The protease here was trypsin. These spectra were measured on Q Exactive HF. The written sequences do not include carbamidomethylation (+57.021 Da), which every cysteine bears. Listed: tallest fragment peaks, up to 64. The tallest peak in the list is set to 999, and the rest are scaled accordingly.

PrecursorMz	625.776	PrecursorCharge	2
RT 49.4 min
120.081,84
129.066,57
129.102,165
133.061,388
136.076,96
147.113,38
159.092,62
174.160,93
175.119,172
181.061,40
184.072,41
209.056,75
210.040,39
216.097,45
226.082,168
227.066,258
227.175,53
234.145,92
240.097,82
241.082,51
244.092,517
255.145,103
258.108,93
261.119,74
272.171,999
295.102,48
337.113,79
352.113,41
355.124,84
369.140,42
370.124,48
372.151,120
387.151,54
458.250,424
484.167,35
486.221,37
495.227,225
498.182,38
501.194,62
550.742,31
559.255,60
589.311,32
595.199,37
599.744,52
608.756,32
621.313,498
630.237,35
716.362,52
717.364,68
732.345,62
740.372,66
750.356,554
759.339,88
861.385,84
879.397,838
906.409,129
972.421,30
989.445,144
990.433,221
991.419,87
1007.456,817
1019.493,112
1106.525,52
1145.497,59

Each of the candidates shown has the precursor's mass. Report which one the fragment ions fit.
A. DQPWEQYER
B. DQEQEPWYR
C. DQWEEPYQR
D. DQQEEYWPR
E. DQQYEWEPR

Candidate D. Count the b and y ions that match: 3 for A, 7 for B, 3 for C, 11 for D and 6 for E.

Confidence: 99%
Fragment annotation:
- imm Y, 136.076
- imm W, 159.092
- y1, 175.119
- a2, 216.097
- b2-H2O, 226.082
- b2-NH3, 227.066
- int(QE-H2O), 240.097
- b2, 244.092
- y2-NH3, 255.145
- int(QE), 258.108
- y2, 272.171
- b3-NH3, 355.124
- int(QEE-H2O), 369.140
- b3, 372.151
- int(QEE), 387.151
- y3, 458.250
- b4-NH3, 484.167
- y7-H2O^2+, 495.227
- b4, 501.194
- y8-H2O^2+, 559.255
- y4, 621.313
- b5, 630.237
- y5-H2O, 732.345
- y5, 750.356
- y6-H2O, 861.385
- y6, 879.397
- y7-H2O, 989.445
- y7-NH3, 990.433
- y7, 1007.456